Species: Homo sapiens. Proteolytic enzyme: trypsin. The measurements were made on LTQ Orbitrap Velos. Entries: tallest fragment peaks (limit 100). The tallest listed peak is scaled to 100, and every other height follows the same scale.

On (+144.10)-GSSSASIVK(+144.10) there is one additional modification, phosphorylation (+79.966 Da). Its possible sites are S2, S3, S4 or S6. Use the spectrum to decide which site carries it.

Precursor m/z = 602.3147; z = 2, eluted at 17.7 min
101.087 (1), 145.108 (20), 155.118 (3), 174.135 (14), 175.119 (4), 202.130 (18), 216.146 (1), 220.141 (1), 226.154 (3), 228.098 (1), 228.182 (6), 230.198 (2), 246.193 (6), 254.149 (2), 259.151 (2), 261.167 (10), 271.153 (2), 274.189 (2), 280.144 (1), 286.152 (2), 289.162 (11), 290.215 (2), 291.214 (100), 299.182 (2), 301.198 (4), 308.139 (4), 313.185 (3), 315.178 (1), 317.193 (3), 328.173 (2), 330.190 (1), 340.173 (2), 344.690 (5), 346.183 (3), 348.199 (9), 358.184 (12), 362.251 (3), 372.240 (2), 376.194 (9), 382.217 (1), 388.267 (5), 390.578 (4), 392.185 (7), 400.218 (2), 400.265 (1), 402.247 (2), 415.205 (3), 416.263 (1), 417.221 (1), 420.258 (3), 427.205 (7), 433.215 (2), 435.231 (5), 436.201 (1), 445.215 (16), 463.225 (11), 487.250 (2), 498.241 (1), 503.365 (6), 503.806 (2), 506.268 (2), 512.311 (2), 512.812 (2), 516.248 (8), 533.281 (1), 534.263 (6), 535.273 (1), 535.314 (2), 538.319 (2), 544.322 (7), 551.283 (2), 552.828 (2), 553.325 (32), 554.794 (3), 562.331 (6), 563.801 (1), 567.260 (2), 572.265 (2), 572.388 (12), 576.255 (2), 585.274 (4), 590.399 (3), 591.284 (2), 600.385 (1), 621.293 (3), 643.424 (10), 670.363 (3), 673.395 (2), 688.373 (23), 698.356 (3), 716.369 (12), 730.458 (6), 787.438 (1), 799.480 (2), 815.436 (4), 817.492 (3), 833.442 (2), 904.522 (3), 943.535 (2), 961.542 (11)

Ion(s) b4 at 463.225, b5 at 534.263 and y4 at 670.363: match for S6, no match for S4. The fragment evidence, b3 at 376.194, b4 at 463.225 and b5 at 534.263, agrees with S6 but not with S3. ion(s): b2 at 289.162, b3 at 376.194 and b4 at 463.225 | fits: S6 | does not fit: S2. The site is S6, and the peptide is written (+144.10)-GSSSAS(+79.97)IVK(+144.10).

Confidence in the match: 0.99
Assigned peaks: y1 291.214, y3 503.365, y4 670.363, b1 202.130, b2 289.162, b3 376.194, b4 463.225, b5 534.263, y1-NH3 274.189, y4-H3PO4 572.388, y5-H3PO4 643.424, y6-H3PO4 730.458, y7-H3PO4 817.492, y8-H3PO4 904.522, b2-H2O 271.153, b3-H2O 358.184, b4-H2O 445.215, b5-H2O 516.248, b7-H3PO4 716.369, b8-H3PO4 815.436, a1 174.135, a2 261.167, a3 348.199, a4 435.231, a5 506.268, prec-H3PO4 2+ 553.325, cleaved tag 145.108